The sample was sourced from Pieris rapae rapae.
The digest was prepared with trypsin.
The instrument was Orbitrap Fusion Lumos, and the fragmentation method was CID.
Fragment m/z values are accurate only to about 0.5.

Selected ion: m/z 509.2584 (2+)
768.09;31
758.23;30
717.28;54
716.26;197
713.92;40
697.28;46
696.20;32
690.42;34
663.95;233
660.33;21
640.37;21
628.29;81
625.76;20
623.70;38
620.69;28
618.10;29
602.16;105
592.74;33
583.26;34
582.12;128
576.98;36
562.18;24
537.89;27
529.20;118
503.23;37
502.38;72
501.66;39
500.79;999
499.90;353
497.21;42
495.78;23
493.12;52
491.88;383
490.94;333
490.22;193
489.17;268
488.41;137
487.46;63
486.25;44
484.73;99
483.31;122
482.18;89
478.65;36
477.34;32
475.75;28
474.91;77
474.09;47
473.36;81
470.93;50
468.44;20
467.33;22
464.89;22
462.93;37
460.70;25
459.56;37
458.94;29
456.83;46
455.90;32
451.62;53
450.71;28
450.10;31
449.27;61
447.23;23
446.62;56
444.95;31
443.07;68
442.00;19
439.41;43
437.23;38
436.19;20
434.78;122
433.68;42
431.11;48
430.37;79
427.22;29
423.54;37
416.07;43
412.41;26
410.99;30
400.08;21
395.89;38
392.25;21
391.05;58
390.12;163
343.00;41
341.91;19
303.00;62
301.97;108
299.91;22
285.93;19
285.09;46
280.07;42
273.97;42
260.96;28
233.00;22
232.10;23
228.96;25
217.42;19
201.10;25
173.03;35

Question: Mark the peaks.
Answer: [(232.10, "y2+"), (301.97, "b2+"), (390.12, "y4+"), (391.05, "y4+ isotope"), (416.07, "b4+"), (489.17, "y5+"), (499.90, "p-H2O++"), (529.20, "b5+"), (602.16, "y6+"), (628.29, "b6+"), (697.28, "b7-H2O+"), (716.26, "y8+"), (717.28, "y8+ isotope")]

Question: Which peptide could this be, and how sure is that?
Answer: WDGGIVSAGR
Conf.: 0.98
Alternative assignments: none found

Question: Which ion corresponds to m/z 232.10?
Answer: The peak at m/z 232.10 is assigned to y2+, which represents the last 2 residues (GR), charge 1+.